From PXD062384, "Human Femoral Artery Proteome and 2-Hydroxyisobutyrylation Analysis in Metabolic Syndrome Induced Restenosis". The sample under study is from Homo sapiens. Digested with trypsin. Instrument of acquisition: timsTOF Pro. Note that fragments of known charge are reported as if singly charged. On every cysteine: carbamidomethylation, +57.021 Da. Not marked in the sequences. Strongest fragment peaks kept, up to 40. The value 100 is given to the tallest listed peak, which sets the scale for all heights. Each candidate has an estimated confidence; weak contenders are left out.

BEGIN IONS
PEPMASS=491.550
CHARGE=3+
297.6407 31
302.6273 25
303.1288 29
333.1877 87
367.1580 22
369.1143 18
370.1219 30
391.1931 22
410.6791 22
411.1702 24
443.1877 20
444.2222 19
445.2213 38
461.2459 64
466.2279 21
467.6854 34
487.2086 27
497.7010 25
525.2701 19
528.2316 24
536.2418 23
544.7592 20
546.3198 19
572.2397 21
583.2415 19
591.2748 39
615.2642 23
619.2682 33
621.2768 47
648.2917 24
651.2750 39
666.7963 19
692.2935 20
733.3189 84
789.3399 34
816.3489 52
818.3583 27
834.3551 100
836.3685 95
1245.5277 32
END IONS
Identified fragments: 333.1877 y3, 461.2459 y4, 621.2768 y5, 836.3685 y8, 444.2222 y4-NH3, 302.6273 y5-NH3++, 818.3583 y8-H2O, 615.2642 y11-NH3++, 619.2682 b5-H2O, 367.1580 b7-H2O++, 834.3551 b8-H2O, 497.7010 b9-H2O++
Rank 1: EPCLHGGTCQGTR (90%)
Elemental formula: C57H93N21O21S2
Bond coverage: 4 of 12
From protein: Basement membrane-specific heparan sulfate proteoglycan core protein (HSPG2, P98160)
Protein positions: 4151-4163
Neutral mass: 1471.628 Da